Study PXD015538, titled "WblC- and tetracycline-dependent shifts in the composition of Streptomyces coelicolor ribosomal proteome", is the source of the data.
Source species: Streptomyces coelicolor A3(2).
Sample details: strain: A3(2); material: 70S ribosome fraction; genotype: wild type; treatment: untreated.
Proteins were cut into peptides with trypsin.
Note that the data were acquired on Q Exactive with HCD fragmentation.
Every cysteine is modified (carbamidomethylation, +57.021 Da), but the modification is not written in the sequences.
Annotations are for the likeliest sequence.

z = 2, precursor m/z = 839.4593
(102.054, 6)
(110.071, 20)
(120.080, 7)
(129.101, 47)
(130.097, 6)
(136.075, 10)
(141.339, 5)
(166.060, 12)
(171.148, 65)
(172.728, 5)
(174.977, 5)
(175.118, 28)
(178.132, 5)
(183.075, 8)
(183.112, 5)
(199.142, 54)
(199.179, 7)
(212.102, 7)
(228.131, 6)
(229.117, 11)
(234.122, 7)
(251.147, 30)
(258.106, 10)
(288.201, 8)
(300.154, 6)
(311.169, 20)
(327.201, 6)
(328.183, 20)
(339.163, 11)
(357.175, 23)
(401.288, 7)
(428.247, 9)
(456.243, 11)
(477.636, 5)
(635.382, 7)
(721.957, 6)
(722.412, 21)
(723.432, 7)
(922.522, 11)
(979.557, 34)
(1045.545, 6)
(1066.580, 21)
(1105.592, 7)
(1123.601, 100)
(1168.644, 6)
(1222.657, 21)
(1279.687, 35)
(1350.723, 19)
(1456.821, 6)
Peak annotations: 175.118 (y(1)) | 288.201 (y(2)) | 401.288 (y(3)) | 635.382 (y(5)) | 722.412 (y(6)) | 922.522 (y(8)) | 979.557 (y(9)) | 1066.580 (y(10)) | 1123.601 (y(11)) | 1222.657 (y(12)) | 1279.687 (y(13)) | 1350.723 (y(14)) | 199.142 (b(2)) | 328.183 (b(3)) | 456.243 (b(5)) | 1105.592 (y(11)-H2O) | 171.148 (a(2)) | 428.247 (a(5)) | 228.131 (internal AGV) | 229.117 (internal VE) | 258.106 (internal EAG) | 300.154 (internal VEA) | 357.175 (internal VEAG) | 102.054 (E immonium) | 120.080 (F immonium)
Peptide: VVEAGVGSGSLSSFLLR (confidence 99%)
Elemental formula: C74H124N20O24; Calculated monoisotopic mass: 1676.9097 Da; Precursor error: -3.4 ppm; Matched intensity: 68%; Protein: tRNA (adenine(58)-N(1))-methyltransferase TrmI (SCO1651, Q9RJ57); Taxon: Streptomyces coelicolor; Neutral mass: 1676.904 Da; Order not shown by the fragments: S10-L11, S13-F14